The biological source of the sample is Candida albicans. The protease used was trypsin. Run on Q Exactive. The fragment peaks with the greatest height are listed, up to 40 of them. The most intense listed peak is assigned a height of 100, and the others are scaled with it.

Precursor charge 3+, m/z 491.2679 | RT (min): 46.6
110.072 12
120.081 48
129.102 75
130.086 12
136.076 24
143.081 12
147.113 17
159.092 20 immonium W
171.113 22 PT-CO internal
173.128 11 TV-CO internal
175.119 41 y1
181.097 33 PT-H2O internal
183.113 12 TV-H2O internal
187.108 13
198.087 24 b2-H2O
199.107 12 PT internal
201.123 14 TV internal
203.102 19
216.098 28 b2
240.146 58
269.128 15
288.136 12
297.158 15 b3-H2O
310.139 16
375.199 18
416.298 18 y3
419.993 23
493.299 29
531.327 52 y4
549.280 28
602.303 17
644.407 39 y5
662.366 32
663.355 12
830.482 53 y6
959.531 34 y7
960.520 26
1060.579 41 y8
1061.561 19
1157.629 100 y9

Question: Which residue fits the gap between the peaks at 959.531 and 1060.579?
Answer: It works out to 101.048, which fits threonine (T) (residue mass 101.048).

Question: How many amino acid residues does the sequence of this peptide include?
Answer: 12 residues in total.

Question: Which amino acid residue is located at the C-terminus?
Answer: Arginine (R)

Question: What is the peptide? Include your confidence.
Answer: NTVPTEWIDIKR
Confidence: 99%

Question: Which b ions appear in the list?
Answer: b2.

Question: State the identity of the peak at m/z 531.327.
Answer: Identity of m/z 531.327: y4 - the last 4 residues (DIKR), charge 1+.